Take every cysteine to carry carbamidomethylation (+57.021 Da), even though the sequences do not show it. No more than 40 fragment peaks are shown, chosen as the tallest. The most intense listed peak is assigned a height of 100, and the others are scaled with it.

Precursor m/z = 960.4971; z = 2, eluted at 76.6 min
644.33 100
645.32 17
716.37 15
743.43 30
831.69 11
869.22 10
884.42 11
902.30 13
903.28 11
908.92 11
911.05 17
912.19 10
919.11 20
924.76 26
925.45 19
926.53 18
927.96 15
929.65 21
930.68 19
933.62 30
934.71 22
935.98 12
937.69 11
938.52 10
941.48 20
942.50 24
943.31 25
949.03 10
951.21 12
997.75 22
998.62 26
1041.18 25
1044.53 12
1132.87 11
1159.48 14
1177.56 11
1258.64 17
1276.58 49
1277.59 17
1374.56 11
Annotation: y6 644.33, y7 +V 743.43, y9 +SV 929.65, y10 +D 1044.53, y14 1374.56, b11 1177.56, b12 +V 1276.58, b11-H2O 1159.48, b12-H2O 1258.64, y6 M+1 645.32, b12 M+1 1277.59
Sequence: IWVFSGDADSVVPLTGTR
P(correct): 90%
Runners-up: none found
PTMs: none
Theoretical neutral mass: 1918.9789 Da
Precursor error: +0.4 ppm
Intensity explained: 38%
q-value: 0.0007
Order not fixed by the main ion series: I1-F4, S5-A8, S10-V11, P13-R18

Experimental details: Enzyme: trypsin. The fragmentation method was CID. MS2 resolution: low (0.5 m/z tolerance).